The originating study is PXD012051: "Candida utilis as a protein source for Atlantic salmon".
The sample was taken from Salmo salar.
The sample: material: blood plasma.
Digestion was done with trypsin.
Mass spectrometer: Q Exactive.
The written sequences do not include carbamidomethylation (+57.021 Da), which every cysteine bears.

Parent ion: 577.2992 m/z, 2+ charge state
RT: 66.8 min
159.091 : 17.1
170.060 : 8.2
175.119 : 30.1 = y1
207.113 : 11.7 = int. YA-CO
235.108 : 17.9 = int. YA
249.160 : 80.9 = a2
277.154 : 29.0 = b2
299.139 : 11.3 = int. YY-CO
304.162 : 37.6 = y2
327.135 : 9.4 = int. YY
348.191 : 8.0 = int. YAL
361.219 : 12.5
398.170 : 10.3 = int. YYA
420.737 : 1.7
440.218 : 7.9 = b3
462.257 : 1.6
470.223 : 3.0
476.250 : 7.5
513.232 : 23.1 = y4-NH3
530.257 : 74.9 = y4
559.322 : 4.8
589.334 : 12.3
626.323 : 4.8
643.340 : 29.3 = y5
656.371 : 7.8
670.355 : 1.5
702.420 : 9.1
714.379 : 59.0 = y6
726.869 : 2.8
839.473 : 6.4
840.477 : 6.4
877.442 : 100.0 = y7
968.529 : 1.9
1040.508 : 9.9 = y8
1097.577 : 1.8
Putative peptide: LYYALPEER
Confidence: confident
Modified residues: none; Chemical formula: C54H80N12O16; Theoretical neutral mass: 1152.5815 Da; Precursor mass error: +2.0 ppm; Share of listed intensity explained: 83%; Observed mass: 1152.584 Da; Residues the ladder does not order: P6-E7